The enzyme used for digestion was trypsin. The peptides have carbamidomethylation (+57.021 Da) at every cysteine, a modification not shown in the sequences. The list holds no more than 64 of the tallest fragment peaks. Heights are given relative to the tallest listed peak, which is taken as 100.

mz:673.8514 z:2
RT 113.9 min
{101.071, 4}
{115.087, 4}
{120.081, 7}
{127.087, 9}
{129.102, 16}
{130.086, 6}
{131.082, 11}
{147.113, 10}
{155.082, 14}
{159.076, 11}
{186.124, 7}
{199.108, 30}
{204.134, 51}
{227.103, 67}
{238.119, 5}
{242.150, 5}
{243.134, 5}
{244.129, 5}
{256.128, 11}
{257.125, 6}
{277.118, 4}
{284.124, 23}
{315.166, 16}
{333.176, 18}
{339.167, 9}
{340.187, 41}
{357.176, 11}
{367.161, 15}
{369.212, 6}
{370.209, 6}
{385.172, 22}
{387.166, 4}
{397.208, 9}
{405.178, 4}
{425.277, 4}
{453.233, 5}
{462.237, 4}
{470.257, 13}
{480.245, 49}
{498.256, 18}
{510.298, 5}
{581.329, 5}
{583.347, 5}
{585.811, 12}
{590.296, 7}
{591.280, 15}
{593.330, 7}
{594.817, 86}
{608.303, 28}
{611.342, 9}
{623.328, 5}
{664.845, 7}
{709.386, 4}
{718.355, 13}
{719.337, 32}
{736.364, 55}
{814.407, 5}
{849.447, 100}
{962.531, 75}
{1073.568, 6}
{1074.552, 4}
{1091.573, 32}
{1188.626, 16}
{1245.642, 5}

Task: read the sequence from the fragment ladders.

With m/z 673.8514 and charge 2+, the precursor has a neutral mass of 1345.688 Da.

y ladder, starting at 19.018 for water plus a proton, read from the C-terminus:
y1 147.113: +128.095 = K
y2 204.134: +57.021 = G
y3 333.176: +129.042 = E
y4 480.245: +147.069 = F
y5 608.303: +128.058 = Q
y6 736.364: +128.061 = Q
y7 849.447: +113.083 = L/I
y8 962.531: +113.084 = L/I
y9 1091.573: +129.042 = E
y10 1188.626: +97.053 = P
y11 1245.642: +57.016 = G
Subtracting the last y ion from MH+: 101.05 = T

The b series is read from the N-terminus and starts from a proton (1.007):
b2 159.076: +158.069 = a gap (could be A + S, or G + T, in either order)
b3 256.128: +97.052 = P
b4 385.172: +129.044 = E
b5 498.256: +113.084 = L/I
b6 611.342: +113.086 = L/I

TGPELLQQFEGK, calculated mass 1345.688 Da, is the peptide that was matched. Note that the steps do not separate L from I.

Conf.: 99%
Ions assigned: y1 at 147.113; y2 at 204.134; y3 at 333.176; y4 at 480.245; y5 at 608.303; y6 at 736.364; y7 at 849.447; y8 at 962.531; y9 at 1091.573; y10 at 1188.626; y10^2 at 594.817; y11 at 1245.642; y11^2 at 623.328; b2 at 159.076; b3 at 256.128; b4 at 385.172; b5 at 498.256; b6 at 611.342; y1-18 at 129.102; y1-17 at 130.086; y2-18 at 186.124; y3-18 at 315.166; y4-18 at 462.237; y5-18 at 590.296; y5-17 at 591.280; y6-18 at 718.355; y6-17 at 719.337; y9-18 at 1073.568; y9-17 at 1074.552; y10-18^2 at 585.811; b3-18 at 238.119; b4-18 at 367.161; b6-18 at 593.330; a2 at 131.082; a4 at 357.176; a5 at 470.257; a6 at 583.347; p-18^2 at 664.845; internal GP-28 at 127.087; internal GP at 155.082; internal PE-28 at 199.108; internal PE at 227.103; internal LQ at 242.150; internal EL at 243.134; internal QQ at 257.125; internal FE at 277.118; internal GPE at 284.124; internal PEL at 340.187; internal LQQ at 370.209; internal QFE-18 at 387.166; internal GPEL at 397.208; internal QFE at 405.178; internal PELLQ at 581.329; internal PELLQQ at 709.386; imm Q at 101.071; imm F at 120.081